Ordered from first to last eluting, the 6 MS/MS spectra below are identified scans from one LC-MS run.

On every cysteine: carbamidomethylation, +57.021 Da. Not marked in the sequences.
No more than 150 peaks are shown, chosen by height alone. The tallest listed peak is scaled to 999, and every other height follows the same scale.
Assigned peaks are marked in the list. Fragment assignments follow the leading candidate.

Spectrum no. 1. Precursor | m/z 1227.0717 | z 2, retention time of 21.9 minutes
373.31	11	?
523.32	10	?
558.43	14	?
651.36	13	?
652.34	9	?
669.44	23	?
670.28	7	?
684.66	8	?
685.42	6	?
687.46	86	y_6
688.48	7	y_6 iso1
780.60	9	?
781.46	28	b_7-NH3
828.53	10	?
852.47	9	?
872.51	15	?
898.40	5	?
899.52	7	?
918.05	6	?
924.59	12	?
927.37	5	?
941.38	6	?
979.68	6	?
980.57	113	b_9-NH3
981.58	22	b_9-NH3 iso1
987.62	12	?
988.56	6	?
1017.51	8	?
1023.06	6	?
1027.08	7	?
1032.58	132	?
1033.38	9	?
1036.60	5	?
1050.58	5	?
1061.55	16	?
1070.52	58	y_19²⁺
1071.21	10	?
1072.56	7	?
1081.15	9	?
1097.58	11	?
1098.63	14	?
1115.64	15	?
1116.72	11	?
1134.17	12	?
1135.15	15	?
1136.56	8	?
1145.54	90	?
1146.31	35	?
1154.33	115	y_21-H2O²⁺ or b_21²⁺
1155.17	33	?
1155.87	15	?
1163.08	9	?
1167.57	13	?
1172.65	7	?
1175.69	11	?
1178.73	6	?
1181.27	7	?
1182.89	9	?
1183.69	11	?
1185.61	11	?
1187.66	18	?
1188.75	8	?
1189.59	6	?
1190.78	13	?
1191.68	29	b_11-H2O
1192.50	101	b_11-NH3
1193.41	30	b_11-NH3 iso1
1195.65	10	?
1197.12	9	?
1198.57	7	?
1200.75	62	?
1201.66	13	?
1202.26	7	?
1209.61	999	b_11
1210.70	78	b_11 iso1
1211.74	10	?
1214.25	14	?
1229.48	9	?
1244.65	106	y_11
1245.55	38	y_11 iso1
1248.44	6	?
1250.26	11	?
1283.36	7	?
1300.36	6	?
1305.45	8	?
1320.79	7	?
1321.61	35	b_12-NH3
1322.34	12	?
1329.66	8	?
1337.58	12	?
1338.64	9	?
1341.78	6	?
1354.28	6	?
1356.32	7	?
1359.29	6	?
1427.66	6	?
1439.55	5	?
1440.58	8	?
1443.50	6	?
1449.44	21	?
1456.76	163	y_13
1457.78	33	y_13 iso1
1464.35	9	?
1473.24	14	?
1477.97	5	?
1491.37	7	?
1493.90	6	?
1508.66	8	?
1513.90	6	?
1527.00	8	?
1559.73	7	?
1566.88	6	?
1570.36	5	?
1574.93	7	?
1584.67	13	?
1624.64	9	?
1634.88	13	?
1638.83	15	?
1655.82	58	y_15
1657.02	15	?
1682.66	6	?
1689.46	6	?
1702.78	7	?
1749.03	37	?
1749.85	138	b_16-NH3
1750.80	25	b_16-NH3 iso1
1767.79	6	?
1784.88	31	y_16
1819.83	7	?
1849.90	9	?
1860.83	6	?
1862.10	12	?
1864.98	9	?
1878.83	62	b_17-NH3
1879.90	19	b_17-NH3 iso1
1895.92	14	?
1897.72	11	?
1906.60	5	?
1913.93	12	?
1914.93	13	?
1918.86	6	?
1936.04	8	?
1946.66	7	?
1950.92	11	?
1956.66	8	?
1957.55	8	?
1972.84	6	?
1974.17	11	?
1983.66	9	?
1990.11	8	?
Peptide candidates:
1. QGKPEEEAKPDEQGQDEGKPEK, 0.99
Modifications: none; Theoretical neutral mass: 2452.1354 Da; Mass error: -2.7 ppm; Order not fixed by the main ion series: Q1-K3, P4-E6, A8-K9, P10-D11, E12-D16, E17-K22

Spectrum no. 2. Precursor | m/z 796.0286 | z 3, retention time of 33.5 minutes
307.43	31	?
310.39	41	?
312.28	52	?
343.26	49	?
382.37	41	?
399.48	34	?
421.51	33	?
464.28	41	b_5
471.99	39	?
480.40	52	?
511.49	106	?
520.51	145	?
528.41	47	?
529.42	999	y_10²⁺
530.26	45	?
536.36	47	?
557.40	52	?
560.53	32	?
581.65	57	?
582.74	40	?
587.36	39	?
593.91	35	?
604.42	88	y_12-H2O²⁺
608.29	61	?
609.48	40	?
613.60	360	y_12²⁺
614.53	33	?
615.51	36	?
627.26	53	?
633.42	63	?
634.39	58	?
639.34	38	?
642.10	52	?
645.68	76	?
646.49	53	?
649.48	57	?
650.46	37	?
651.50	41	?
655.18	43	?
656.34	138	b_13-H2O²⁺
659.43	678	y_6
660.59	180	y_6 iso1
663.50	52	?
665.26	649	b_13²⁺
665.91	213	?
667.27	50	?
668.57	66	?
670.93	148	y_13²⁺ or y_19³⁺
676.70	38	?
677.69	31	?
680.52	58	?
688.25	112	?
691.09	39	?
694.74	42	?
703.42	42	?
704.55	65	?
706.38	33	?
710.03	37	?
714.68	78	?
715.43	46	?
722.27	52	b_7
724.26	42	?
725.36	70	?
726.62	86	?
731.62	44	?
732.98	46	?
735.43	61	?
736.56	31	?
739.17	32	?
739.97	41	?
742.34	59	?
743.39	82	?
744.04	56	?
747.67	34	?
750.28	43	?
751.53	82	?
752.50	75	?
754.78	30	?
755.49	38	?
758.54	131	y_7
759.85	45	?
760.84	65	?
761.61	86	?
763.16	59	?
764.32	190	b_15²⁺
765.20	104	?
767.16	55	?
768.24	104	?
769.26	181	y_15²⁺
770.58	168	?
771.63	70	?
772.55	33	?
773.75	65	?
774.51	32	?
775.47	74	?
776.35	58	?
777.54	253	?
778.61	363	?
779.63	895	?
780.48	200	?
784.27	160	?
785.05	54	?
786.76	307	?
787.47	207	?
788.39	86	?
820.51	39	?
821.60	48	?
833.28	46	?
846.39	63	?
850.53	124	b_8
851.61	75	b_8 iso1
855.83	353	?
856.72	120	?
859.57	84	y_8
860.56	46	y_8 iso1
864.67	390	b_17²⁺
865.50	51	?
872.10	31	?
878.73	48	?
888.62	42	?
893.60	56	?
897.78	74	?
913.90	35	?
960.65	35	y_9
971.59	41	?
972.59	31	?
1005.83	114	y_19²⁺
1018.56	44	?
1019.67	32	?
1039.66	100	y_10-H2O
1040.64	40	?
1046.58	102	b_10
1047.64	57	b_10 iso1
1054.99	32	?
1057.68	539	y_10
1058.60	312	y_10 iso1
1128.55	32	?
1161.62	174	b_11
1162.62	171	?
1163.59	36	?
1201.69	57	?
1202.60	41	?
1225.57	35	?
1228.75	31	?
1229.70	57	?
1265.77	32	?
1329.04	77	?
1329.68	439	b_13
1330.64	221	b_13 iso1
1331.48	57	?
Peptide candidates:
1. GGDM(ox)SEEKPVDPAPTTVPDGENK, 0.99
Modifications: oxidation on M4; Theoretical neutral mass: 2385.0642 Da; Mass error: -0.1 ppm; From protein: Thioredoxin-related transmembrane protein 2 (Tmx2, Q9D710); Order not fixed by the main ion series: G1-M4, P9-V10, P12-A13, P18-K23

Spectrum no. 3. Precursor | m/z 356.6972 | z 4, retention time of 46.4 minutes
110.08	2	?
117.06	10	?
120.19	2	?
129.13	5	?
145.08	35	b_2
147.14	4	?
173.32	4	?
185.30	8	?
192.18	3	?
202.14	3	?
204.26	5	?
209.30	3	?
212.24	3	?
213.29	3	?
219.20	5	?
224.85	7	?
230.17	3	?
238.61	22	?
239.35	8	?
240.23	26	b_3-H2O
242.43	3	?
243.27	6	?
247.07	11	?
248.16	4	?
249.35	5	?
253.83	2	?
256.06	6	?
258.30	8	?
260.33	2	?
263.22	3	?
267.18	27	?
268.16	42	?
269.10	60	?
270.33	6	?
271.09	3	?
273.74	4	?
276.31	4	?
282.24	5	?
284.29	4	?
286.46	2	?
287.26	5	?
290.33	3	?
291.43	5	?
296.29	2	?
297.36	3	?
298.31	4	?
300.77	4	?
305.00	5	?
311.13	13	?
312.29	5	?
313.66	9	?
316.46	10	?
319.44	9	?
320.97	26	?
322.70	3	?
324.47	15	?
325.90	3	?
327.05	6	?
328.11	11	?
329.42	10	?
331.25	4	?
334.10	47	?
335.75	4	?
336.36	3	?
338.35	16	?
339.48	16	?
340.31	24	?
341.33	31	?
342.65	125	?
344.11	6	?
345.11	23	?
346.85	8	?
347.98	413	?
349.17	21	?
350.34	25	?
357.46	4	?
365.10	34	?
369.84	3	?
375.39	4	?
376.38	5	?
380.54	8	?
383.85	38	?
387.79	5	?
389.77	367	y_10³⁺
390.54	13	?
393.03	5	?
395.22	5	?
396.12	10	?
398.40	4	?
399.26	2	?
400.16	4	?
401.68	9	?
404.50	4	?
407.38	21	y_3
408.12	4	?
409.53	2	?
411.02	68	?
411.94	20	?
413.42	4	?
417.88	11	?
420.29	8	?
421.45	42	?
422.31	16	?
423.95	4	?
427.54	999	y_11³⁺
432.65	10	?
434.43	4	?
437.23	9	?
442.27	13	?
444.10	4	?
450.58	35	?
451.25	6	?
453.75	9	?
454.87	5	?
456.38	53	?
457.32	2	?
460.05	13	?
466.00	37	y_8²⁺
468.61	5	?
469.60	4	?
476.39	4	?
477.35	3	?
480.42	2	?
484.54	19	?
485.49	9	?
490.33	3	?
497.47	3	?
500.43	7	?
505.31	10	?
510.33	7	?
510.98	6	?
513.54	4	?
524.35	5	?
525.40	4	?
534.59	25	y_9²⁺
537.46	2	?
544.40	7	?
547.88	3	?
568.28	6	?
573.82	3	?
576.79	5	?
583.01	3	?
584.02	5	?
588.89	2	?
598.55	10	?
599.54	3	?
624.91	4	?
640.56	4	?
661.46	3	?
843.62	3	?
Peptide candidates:
1. GSIVHSDALHFIK, 0.99
Modifications: none; Theoretical neutral mass: 1422.7619 Da; Mass error: -1.6 ppm; From protein: BTB/POZ domain-containing protein KCTD4 (Kctd4, Q9D7X1); Order not fixed by the main ion series: G1-S2, S6-H10, F11-K13

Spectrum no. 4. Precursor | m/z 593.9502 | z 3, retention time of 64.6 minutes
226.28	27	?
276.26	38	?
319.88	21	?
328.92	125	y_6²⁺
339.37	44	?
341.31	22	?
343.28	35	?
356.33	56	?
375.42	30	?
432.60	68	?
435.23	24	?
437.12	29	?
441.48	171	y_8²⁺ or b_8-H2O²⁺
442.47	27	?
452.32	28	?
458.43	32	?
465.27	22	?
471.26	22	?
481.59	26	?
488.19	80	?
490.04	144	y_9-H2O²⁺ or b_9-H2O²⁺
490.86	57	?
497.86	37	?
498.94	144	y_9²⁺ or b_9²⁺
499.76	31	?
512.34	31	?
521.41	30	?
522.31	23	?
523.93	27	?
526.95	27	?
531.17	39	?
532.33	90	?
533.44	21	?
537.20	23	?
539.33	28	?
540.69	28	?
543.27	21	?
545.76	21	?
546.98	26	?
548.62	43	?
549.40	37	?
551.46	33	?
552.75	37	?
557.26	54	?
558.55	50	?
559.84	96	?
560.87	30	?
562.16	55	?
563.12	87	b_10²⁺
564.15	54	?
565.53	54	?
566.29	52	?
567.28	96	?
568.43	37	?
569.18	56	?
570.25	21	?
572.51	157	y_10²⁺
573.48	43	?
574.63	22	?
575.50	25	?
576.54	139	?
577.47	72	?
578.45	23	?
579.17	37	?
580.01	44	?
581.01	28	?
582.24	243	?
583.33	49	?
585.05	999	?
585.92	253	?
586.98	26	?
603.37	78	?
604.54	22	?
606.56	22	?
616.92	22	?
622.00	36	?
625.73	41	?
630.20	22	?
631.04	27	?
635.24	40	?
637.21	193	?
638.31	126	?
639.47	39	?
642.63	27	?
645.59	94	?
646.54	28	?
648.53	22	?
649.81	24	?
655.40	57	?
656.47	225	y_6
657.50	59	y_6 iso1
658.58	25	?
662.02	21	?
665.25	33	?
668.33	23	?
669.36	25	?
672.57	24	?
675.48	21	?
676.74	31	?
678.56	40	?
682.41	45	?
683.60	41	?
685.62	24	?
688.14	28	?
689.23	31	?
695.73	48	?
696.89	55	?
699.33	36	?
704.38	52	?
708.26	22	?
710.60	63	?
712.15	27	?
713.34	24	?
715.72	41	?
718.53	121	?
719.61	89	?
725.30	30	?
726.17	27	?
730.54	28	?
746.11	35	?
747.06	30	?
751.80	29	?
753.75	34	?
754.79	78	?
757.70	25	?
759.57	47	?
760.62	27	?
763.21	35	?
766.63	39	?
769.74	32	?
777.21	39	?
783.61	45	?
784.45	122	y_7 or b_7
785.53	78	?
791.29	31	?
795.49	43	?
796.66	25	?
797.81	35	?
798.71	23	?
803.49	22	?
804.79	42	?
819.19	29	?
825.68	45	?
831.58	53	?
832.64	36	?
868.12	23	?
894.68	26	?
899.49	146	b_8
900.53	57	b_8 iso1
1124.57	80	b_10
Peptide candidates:
1. VGGEFFFDPQPTDAPR, 0.99
Modifications: none; Theoretical neutral mass: 1778.8264 Da; Mass error: +1.3 ppm; From protein: Oxidoreductase NAD-binding domain-containing protein 1 (Oxnad1, Q8VE38); Order not fixed by the main ion series: V1-F6, F7-D8, P9-Q10, P11-R16

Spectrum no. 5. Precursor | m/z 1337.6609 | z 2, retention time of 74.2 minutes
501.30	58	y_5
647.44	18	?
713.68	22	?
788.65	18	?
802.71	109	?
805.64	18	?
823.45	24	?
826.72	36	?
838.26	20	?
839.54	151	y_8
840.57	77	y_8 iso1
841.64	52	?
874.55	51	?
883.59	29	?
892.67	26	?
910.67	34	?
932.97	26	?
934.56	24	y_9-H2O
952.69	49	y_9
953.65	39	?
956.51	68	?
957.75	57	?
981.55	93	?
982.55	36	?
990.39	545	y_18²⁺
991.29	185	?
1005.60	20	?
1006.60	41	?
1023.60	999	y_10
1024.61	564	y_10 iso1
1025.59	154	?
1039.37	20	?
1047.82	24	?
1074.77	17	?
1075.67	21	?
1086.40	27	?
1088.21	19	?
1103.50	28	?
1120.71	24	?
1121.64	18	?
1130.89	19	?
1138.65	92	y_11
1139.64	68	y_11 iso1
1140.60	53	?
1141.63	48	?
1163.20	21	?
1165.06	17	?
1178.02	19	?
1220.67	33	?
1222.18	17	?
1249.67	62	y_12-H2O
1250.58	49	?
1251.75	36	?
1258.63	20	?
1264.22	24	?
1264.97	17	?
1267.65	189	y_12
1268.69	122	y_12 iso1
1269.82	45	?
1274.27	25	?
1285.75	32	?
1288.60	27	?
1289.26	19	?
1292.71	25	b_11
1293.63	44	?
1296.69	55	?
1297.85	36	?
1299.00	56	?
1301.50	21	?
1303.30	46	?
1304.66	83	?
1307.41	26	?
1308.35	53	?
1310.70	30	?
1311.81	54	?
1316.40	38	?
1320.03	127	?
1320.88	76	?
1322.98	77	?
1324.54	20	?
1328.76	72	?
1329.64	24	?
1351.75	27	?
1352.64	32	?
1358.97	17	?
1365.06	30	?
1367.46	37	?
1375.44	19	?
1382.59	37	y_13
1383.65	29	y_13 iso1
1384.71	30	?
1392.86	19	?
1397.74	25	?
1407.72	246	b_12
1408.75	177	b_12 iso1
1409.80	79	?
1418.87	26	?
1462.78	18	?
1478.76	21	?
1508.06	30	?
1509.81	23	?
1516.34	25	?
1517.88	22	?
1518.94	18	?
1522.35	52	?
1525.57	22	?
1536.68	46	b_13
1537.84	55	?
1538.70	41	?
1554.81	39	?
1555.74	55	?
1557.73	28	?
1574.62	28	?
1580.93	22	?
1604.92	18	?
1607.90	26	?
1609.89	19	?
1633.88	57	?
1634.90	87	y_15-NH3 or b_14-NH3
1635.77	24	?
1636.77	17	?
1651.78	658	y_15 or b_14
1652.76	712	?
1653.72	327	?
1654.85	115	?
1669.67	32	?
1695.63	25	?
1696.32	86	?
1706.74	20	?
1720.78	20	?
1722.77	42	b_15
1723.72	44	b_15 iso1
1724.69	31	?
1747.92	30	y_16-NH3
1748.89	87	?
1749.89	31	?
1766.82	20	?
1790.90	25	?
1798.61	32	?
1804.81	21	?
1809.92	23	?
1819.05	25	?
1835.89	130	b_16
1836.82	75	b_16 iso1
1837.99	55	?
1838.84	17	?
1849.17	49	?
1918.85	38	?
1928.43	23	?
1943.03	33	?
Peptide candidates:
1. SFSMQDLTLIRDEDALPLQGPDGR, 0.99
Modifications: none; Theoretical neutral mass: 2673.3068 Da; Mass error: +0.2 ppm; From protein: Receptor expression-enhancing protein 2 (Reep2, Q8VCD6); Order not fixed by the main ion series: S1-D6, L7-R11, P17-Q19, G20-R24

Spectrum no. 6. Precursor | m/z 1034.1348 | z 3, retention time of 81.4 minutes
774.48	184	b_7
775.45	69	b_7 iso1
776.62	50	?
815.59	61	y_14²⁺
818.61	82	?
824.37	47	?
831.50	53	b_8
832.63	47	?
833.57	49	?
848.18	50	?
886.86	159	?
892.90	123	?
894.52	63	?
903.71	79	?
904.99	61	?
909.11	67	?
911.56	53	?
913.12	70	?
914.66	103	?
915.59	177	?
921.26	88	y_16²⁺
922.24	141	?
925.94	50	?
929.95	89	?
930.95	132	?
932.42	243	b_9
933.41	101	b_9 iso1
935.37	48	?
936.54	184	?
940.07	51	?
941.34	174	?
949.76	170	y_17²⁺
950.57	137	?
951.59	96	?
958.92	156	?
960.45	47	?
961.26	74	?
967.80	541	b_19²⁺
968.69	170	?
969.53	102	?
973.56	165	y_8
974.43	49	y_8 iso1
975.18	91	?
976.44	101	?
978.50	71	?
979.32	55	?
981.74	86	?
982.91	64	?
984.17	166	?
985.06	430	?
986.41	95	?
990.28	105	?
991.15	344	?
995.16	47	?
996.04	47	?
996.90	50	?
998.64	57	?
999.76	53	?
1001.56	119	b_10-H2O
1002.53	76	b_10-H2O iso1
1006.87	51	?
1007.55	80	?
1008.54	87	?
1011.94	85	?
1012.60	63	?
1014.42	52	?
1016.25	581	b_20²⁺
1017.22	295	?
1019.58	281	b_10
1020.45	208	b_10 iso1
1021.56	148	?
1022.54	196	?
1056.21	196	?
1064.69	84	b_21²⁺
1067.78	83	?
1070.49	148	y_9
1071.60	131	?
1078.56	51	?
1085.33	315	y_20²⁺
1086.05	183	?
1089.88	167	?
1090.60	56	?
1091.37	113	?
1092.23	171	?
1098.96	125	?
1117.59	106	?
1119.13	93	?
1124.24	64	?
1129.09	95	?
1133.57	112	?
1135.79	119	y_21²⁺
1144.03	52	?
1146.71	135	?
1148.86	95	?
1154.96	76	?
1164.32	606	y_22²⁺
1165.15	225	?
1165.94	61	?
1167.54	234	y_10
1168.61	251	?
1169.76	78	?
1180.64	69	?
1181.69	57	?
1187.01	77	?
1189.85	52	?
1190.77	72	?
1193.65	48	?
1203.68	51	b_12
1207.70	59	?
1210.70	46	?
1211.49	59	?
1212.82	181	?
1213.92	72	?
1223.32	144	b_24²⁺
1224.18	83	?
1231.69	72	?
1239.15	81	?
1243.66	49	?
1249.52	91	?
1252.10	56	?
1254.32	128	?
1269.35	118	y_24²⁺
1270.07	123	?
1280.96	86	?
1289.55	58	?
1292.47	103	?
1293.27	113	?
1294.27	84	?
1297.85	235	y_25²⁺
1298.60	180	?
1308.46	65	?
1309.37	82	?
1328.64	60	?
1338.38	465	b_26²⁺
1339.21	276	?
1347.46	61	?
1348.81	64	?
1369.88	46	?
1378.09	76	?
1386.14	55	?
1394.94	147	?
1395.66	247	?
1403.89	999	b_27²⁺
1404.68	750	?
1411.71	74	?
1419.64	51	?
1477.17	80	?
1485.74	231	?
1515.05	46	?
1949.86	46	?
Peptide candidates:
1. FDPFGPIGTSPSGPNPDHLPPPGYDDMYL, 0.99
Modifications: none; Theoretical neutral mass: 3099.3960 Da; Mass error: -4.3 ppm; From protein: Proteasome inhibitor PI31 subunit (Psmf1, Q8BHL8); Order not fixed by the main ion series: F1-F4, P6-I7, P11-S12, P14-N15, P16-L19, P22-Y24, Y28-L29

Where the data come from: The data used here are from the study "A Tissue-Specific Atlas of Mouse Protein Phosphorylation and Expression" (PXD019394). Sample: Mus musculus. Experimental condition: run type: fraction series; material: brain; extract: whole proteome, in-gel tryptic digest; fraction: 10. Enzymatic digestion was performed using trypsin. Setup: LTQ Orbitrap, CID. Expect fragment mass errors of up to 0.5 m/z.